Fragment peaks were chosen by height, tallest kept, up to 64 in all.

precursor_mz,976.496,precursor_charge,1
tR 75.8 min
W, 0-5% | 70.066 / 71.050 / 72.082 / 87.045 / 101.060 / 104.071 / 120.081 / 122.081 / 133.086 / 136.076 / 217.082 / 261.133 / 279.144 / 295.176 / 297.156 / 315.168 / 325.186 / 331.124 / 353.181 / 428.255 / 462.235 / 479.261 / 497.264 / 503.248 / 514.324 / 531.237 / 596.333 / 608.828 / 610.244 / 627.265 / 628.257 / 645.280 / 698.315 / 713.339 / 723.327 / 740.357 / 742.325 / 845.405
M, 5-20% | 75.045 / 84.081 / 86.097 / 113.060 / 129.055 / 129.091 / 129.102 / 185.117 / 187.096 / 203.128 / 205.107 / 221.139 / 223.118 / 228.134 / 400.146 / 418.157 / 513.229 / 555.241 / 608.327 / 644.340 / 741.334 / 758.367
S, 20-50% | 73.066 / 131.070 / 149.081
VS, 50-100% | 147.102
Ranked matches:
1. SENSINLSI, 0.99
Calculated mass: 975.4873 Da
Backbone bonds with an ion: 7 of 8
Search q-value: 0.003
From protein: RecQ-mediated genome instability protein 1 (RMI1, Q9H9A7)
Organism: Homo sapiens
Stretches of unproven order: S1-E2
Fragment ions: 86.097 L/I immonium; 217.082 b2; 331.124 b3; 400.146 b4-H2O; 418.157 b4; 428.255 y4-H2O; 503.248 a5; 513.229 b5-H2O; 531.237 b5; 627.265 b6-H2O; 628.257 b6-NH3; 645.280 b6; 740.357 b7-H2O; 741.334 b7-NH3; 758.367 b7; 845.405 b8

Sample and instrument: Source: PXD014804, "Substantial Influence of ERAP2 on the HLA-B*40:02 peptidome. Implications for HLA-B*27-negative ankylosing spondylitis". Material from Homo sapiens was analysed. Sample conditions: strain: HMy2.C1R transfected with HLA-B*40:02; material: B lymphoblastoid cells; extract: HLA class I-bound peptides (W6/32 immunoaffinity, acid elution). A protease was not used on the sample before the peptides were measured. Instrument = Q Exactive; fragmentation = HCD.